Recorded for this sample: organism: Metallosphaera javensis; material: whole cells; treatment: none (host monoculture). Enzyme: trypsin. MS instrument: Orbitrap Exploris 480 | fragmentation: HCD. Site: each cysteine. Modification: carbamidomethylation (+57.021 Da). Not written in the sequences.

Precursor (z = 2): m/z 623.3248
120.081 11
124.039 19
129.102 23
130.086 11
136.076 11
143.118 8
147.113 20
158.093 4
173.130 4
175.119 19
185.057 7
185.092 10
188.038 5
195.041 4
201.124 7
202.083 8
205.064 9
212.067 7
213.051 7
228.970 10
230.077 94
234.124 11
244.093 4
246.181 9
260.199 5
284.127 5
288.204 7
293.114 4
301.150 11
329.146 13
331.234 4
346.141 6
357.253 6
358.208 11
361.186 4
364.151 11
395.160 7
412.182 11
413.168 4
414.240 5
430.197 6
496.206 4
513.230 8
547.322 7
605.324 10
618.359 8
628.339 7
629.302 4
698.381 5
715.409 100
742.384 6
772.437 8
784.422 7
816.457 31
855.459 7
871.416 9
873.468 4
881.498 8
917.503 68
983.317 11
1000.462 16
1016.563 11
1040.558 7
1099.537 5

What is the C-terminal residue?
Arginine (R).

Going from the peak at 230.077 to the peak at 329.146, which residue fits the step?
The peaks are 99.069 apart, matching valine (V) with residue mass 99.068.

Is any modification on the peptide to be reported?
No modification to report.

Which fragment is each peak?
175.119 y1
288.204 y2
547.322 y5
618.359 y6
715.409 y7
358.208 y7^2+
816.457 y8
917.503 y9
230.077 b2
329.146 b3
430.197 b4
158.093 y1-NH3
698.381 y7-NH3
212.067 b2-H2O
213.051 b2-NH3
412.182 b4-H2O
413.168 b4-NH3
513.230 b5-H2O
202.083 a2
301.150 a3
173.130 int. VT-CO
201.124 int. VT

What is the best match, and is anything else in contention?
DNVTTPAGTTIR (confident, 99%)

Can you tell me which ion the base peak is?
Ion y7 is the peak at m/z 715.409: the last 7 residues (PAGTTIR), charge 1+.

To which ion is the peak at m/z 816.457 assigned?
m/z 816.457, ion y8, the last 8 residues (TPAGTTIR), charge 1+.